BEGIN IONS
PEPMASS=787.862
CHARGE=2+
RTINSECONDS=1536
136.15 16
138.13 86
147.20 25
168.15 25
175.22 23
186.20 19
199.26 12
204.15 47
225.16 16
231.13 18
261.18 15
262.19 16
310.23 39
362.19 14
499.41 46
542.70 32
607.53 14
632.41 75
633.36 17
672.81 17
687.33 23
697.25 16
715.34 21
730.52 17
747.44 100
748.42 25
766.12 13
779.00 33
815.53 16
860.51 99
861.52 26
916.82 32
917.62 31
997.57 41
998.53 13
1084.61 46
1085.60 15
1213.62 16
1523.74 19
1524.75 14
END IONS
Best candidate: DDMESHLDGSLISR
How sure: high
Formula: C63H103N19O26S; Calculated mass: 1573.7042 Da; Explained intensity: 64%; Backbone bonds with an ion: 10 of 13; Neutral mass: 1573.709 Da
What each peak is:
m/z 175.22: y1
m/z 231.13: b2
m/z 262.19: y2
m/z 362.19: b3
m/z 499.41: y9^2+
m/z 542.70: y10^2+
m/z 607.53: y11^2+
m/z 632.41: y6
m/z 633.36: y6 M+1
m/z 672.81: y12^2+
m/z 687.33: a6
m/z 697.25: b6-H2O
m/z 715.34: b6
m/z 730.52: y13^2+
m/z 747.44: y7
m/z 748.42: y7 M+1
m/z 779.00: precursor-H2O^2+
m/z 860.51: y8
m/z 861.52: y8 M+1
m/z 997.57: y9
m/z 998.53: y9 M+1
m/z 1084.61: y10
m/z 1085.60: y10 M+1
m/z 1213.62: y11

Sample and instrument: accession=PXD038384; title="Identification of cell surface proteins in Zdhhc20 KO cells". The sample under study is from Mus musculus. Conditions of this sample: material: pancreatic cancer cells; genotype: wild type (parental); extract: cell surface biotinylation enrichment. Peptides were produced with trypsin as the protease. Note that the data were acquired on Orbitrap Fusion Lumos with HCD fragmentation. Low-resolution MS/MS; allow 0.5 m/z on fragment masses.